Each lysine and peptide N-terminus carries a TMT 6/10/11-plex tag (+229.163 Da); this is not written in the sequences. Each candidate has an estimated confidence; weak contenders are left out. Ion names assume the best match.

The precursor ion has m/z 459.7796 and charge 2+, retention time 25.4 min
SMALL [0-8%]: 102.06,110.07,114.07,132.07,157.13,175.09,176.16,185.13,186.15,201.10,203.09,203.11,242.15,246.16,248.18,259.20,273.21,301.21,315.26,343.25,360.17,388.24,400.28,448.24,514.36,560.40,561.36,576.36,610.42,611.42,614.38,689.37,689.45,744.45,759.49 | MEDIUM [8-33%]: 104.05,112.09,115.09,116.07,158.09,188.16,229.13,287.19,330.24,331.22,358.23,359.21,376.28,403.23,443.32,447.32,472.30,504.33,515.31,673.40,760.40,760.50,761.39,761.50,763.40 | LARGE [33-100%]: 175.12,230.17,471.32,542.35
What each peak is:
175.12	y1 +R
246.16	y2 +A
448.24	y4 +AM
287.19	b1 +G
358.23	b2 +A
471.32	b3 +I
542.35	b4 +A
673.40	b5 +M
158.09	y1-NH3
229.13	y2-NH3
360.17	y3-NH3
259.20	a1
330.24	a2
443.32	a3
514.36	a4
104.05	imm M
112.09	imm R-NH3
230.17	whole tag
Ranked matches:
  GAIAMAR | 98%
Theoretical neutral mass: 917.5320 Da
Share of listed intensity explained: 54%
Bond coverage: 6 of 6
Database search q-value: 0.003
Precursor neutral mass: 917.545 Da
Order taken from the database: none

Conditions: TMT-labelled peptides; LC-MS/MS with Top10 HCD, isolation window 2, stepped collision energy 45, 60 min gradient. Proteolysis: trypsin. Ions fragmented via HCD.